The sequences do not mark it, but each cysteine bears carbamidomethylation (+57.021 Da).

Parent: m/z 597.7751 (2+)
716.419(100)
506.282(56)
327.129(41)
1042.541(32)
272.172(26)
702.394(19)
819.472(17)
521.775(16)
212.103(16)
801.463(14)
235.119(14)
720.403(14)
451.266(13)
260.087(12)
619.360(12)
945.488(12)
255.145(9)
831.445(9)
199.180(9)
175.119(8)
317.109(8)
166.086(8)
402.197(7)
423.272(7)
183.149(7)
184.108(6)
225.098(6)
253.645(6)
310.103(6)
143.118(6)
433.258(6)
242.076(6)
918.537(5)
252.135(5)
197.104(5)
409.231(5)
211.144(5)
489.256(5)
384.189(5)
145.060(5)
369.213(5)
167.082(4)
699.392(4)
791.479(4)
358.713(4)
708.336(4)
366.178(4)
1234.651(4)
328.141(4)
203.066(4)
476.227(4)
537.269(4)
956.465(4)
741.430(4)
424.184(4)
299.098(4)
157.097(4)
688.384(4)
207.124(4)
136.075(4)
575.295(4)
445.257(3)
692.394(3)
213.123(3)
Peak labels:
mz,ion
166.086,y1
207.124,a2
235.119,b2
506.282,b5
575.295,b6-H2O
708.336,b7
Candidates:
* HPLSASDFSSF (prob. 40%)
* other (prob. 60%)

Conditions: The sample comes from Cupriavidus metallidurans CH34. Sample details: medium: Tris-buffered mineral salt medium with sodium gluconate. Digest: trypsin. Fragmentation was carried out by HCD, with Orbitrap Exploris 480 as the instrument.